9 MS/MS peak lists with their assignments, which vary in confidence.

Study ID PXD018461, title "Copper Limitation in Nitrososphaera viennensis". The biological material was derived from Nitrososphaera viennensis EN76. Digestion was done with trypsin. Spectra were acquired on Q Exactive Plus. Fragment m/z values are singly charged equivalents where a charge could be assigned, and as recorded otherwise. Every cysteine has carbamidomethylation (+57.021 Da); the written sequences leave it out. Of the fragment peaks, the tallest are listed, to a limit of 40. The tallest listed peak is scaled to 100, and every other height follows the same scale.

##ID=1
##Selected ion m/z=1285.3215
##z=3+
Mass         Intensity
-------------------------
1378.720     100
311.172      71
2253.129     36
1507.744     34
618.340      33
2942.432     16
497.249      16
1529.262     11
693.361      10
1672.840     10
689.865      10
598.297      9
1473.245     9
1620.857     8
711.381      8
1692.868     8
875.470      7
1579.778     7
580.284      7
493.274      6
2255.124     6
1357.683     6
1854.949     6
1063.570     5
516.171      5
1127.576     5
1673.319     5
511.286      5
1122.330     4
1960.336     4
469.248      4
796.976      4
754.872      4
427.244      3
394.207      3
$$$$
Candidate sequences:
  SIPNVWTIGSSFALQPTEAYAIEPFATTKDGMGVVR (uncertain)
Measured neutral mass: 3852.943 Da
Interpreted peaks: 618.340 -> y6 | 1063.570 -> y10 | 1378.720 -> y13 | 689.865 -> y13++ | 1507.744 -> y14 | 1620.857 -> y15 | 1854.949 -> y17 | 2253.129 -> y21 | 511.286 -> b5 | 394.207 -> b4-H2O | 493.274 -> b5-H2O | 311.172 -> int PNV | 497.249 -> int PNVW | 598.297 -> int PNVWT | 711.381 -> int PNVWTI

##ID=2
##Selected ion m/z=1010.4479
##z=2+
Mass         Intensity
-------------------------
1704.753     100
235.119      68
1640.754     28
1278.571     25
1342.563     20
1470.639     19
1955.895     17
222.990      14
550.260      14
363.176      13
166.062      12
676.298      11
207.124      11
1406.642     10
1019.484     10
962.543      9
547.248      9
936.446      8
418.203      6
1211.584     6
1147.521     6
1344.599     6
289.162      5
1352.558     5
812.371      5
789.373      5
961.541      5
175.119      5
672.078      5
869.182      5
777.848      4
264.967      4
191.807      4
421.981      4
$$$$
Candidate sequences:
  ISDPHQMQM(ox)FLEEENR (uncertain)
  ISDPHQM(ox)QMFLEEENR (uncertain)
Same sequence; the site is what is uncertain.
Protein: Archaeal thermosome (ths5, A0A060HJE7) | Measured neutral mass: 2018.881 Da
Interpreted peaks, taking the likeliest candidate: 175.119 -> y1 | 289.162 -> y2 | 418.203 -> y3 | 547.248 -> y4 | 676.298 -> y5 | 789.373 -> y6 | 936.446 -> y7 | 1342.563 -> y10 | 1470.639 -> y11 | 1704.753 -> y13 | 550.260 -> b5 | 1344.599 -> b11 | 1019.484 -> y8-CH4SO | 1406.642 -> y11-CH4SO | 1640.754 -> y13-CH4SO | 207.124 -> int PH-CO | 235.119 -> int PH | 363.176 -> int PHQ

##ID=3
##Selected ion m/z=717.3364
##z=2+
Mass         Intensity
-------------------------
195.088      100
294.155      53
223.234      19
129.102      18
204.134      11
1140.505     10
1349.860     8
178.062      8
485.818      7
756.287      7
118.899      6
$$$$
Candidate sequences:
  GHVMMAEAQQFGK (probable)
Protein: Putative NAD-dependent alcohol dehydrogenase (adh4, A0A060HUC6) | Measured neutral mass: 1432.658 Da
Interpreted peaks: 204.134 -> y2 | 1140.505 -> y10 | 195.088 -> b2 | 294.155 -> b3 | 129.102 -> y1-H2O

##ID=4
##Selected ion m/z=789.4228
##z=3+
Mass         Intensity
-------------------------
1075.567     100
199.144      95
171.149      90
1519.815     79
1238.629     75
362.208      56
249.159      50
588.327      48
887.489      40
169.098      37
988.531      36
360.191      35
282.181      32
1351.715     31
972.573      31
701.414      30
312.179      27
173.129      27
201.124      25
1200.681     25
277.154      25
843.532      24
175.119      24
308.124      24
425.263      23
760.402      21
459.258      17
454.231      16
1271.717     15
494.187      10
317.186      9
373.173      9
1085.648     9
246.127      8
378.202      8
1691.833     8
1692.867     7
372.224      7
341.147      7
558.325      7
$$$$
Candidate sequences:
  VVYLTVGDPALYSTWIYIHR (secure)
Protein: Precorrin-2 C20-methyltransferase (cobI, A0A060HRG9) | Measured neutral mass: 2365.247 Da
Interpreted peaks: 175.119 -> y1 | 312.179 -> y2 | 425.263 -> y3 | 588.327 -> y4 | 701.414 -> y5 | 887.489 -> y6 | 988.531 -> y7 | 1075.567 -> y8 | 1238.629 -> y9 | 1351.715 -> y10 | 1519.815 -> y12 | 760.402 -> y12++ | 1691.833 -> y14 | 199.144 -> b2 | 362.208 -> b3 | 558.325 -> b5-H2O | 171.149 -> a2 | 169.098 -> int PA | 173.129 -> int TV-CO | 201.124 -> int TV | 249.159 -> int YL-CO | 277.154 -> int YL | 282.181 -> int PAL | 341.147 -> int GDPA | 360.191 -> int YLT-H2O | 373.173 -> int TVGD | 378.202 -> int YLT

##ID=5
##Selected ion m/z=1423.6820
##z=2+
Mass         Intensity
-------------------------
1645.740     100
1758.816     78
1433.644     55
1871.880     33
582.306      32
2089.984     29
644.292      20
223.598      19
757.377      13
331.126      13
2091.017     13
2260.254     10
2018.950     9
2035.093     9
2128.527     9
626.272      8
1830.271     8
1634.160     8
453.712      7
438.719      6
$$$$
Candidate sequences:
  SQDIEAIAFILPDGEMYIEEPFYR (probable)
Protein: Putative sensor protein (NVIE_001930, A0A060HLB0) | Measured neutral mass: 2845.349 Da
Interpreted peaks: 582.306 -> y4 | 1433.644 -> y11 | 1645.740 -> y13 | 1758.816 -> y14 | 1871.880 -> y15 | 2018.950 -> y16 | 2089.984 -> y17 | 331.126 -> b3 | 644.292 -> b6 | 757.377 -> b7 | 626.272 -> b6-H2O

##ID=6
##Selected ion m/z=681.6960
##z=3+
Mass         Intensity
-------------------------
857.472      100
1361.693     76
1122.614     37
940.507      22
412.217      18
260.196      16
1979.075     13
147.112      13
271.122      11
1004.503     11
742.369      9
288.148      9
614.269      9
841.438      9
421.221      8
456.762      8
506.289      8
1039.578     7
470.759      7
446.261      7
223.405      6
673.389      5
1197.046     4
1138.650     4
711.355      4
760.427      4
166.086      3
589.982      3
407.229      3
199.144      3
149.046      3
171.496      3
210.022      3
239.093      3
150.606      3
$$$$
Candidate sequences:
  MRPNDKVVVM(ox)PSGAVGEIK (secure)
Protein: Elongation factor 1-alpha (ef1a, A0A060HQ54) | Measured neutral mass: 2042.066 Da
Interpreted peaks: 147.112 -> y1 | 260.196 -> y2 | 446.261 -> y4 | 673.389 -> y7 | 760.427 -> y8 | 857.472 -> y9 | 1004.503 -> y10 | 288.148 -> b2 | 614.269 -> b5 | 742.369 -> b6 | 841.438 -> b7 | 421.221 -> b7++ | 940.507 -> b8 | 470.759 -> b8++ | 1039.578 -> b9 | 1138.650 -> y12-CH4SO | 271.122 -> b2-NH3 | 412.217 -> b7-H2O++ | 1122.614 -> b10-CH4SO | 199.144 -> int VV

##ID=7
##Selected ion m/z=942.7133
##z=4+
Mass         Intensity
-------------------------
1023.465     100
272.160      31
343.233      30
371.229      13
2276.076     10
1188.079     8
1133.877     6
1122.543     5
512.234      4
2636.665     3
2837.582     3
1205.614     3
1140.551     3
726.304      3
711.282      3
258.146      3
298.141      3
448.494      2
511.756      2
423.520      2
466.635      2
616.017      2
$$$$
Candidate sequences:
  LSAVPEAEQCGWLKDKYGLSWQVVPTVMGEMMK (uncertain)
Measured neutral mass: 3766.824 Da
Interpreted peaks: 726.304 -> y6 | 1023.465 -> y9 | 512.234 -> y9++ | 1122.543 -> y10 | 272.160 -> b3 | 371.229 -> b4 | 343.233 -> a4 | 258.146 -> int SAV | 298.141 -> int PEA

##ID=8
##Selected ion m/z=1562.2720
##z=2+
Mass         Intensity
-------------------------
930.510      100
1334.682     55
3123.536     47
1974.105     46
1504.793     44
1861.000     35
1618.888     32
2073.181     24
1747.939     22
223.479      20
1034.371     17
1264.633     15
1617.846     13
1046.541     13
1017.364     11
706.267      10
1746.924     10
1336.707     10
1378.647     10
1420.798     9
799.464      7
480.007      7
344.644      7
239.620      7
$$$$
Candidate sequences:
  (ac)-SSSNSNSCSVVLLELGIAAFDGAGNAVASRK (uncertain)
Measured neutral mass: 3122.529 Da
Interpreted peaks: 930.510 -> y10 | 1334.682 -> y14 | 1504.793 -> y16 | 1746.924 -> y18 | 706.267 -> b7 | 1034.371 -> b10-H2O | 3123.536 -> prec

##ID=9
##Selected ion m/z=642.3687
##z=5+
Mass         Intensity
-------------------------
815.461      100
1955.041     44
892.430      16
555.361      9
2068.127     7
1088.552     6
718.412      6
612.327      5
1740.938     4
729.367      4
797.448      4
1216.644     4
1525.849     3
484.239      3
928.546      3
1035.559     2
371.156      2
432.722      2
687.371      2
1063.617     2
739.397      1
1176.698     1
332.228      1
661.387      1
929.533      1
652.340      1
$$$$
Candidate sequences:
  VIPNDRVFYPVKPIVGTGVDILPGSELKGK (uncertain)
Measured neutral mass: 3206.807 Da
Interpreted peaks: 332.228 -> y3 | 661.387 -> y6 | 718.412 -> y7 | 815.461 -> y8 | 928.546 -> y9 | 1525.849 -> b13 | 797.448 -> y8-H2O | 371.156 -> int PGSE | 484.239 -> int PGSEL | 729.367 -> int PNDRVF